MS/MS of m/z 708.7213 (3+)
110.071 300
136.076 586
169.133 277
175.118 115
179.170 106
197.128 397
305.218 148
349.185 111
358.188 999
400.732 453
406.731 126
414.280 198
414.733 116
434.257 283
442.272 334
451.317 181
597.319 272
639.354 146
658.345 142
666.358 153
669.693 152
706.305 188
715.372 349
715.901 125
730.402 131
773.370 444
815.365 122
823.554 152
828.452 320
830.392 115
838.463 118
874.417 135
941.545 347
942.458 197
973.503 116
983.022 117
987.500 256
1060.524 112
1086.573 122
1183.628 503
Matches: {"(tmtpro)-HSEGLLPVITPMAGNQR": 0.99}
Modifications: a TMTpro tag on the N-terminus
Chemical formula: C86[13C]7H155N25[15N]2O27S
Theoretical neutral mass: 2123.1482 Da
Intensity explained: 59%
Protein: Sodium-coupled neutral amino acid transporter 3 (SLC38A3, Q99624)
Position in protein: 18-34
Ions assigned:
  358.188 b(4)²⁺
  1183.628 y(11)
  773.370 y(7)
  197.128 internal PV
  715.372 b(4)
  941.545 b(6)
  442.272 b(1)
  828.452 b(5)
  110.071 Imm-H
  169.133 internal PV-CO
  987.500 y(9)
  414.280 a(1)
  639.354 internal PVITPM
  658.345 b(3)
  874.417 y(8)
  1086.573 y(10)
  414.733 b(5)²⁺
  175.118 y(1)
  349.185 b(4)-H2O²⁺

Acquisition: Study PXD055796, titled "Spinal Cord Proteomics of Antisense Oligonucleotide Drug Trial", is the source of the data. The sample under study is from Homo sapiens. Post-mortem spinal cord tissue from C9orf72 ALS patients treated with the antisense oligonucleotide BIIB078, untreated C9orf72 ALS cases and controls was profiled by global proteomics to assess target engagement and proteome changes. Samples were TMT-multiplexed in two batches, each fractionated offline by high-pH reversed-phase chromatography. Sample conditions: run type: fraction series; material: spinal cord tissue; extract: high-pH reversed-phase peptide fraction; fraction: 06. Protease: trypsin. Acquired on Orbitrap Astral with HCD.